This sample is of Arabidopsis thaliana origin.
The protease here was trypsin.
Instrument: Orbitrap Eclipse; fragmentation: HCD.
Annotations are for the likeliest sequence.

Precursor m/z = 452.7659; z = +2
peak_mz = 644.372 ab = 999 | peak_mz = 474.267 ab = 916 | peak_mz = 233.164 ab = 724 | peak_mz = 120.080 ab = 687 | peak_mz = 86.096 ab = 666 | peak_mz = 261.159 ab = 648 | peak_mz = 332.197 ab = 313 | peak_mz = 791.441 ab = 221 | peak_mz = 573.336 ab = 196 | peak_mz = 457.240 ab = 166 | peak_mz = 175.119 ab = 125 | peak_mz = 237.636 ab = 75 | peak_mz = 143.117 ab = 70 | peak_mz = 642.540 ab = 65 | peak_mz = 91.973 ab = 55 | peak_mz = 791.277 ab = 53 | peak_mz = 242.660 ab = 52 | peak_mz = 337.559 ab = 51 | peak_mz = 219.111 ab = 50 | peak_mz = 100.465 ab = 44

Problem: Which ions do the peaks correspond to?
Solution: 175.12 y1; 474.27 y4; 237.64 y4(2+); 573.34 y5; 644.37 y6; 791.44 y7; 261.16 b2; 332.20 b3; 457.24 y4-17; 233.16 a2; 219.11 internal FA; 86.10 imm. L/I; 120.08 imm. F

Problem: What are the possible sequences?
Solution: LFAVPTTR [99%]

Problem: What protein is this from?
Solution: Cytochrome P450 84A1 (CYP84A1, Q42600), residues 508 to 515 (other genes whose proteins hold it: 2).

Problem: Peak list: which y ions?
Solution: y1, y4, y5, y6 and y7.

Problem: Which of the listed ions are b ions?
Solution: b2 and b3.

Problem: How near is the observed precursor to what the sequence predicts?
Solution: Calculated m/z: 452.7662; error: -0.6 ppm.